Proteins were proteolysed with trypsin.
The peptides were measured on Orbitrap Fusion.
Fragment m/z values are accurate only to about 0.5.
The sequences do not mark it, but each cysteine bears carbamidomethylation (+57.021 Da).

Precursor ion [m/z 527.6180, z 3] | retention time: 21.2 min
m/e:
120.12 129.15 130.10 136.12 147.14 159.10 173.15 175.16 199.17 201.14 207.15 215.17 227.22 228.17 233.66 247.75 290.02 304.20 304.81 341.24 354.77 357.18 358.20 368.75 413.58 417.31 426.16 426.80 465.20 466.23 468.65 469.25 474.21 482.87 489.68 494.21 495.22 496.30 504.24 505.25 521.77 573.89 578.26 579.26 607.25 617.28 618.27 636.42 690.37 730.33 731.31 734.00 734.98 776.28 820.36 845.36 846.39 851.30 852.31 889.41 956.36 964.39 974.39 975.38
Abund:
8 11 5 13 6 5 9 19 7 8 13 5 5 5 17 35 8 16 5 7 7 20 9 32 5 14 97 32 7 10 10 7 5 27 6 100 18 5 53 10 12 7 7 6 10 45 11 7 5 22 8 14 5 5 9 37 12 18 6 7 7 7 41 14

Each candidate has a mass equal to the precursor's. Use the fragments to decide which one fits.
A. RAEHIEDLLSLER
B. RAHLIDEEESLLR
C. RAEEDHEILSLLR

Best fit: A

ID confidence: 0.99
Fragment annotation: b(4) at 494.21 | b(7)^2 at 426.16 | y(4) at 504.24 | y(5) at 617.28 | y(8) at 974.39 | y(7) at 845.36 | b(4)^2 at 247.75 | b(6)^2 at 368.75 | b(8)^2 at 482.87 | y(6) at 730.33 | b(3) at 357.18 | y(1) at 175.16 | b(4) isotope at 495.22 | b(7) at 851.30 | y(2) at 304.20 | y(3) at 417.31 | y(8) isotope at 975.38 | y(7) isotope at 846.39 | prec-H2O^3 at 521.77 | a(1) at 129.15 | y(5) isotope at 618.27 | b(5) at 607.25 | y(4) isotope at 505.25 | a(4) at 466.23 | y(6) isotope at 731.31 | b(8) at 964.39 | b(7) isotope at 852.31 | b(2) at 228.17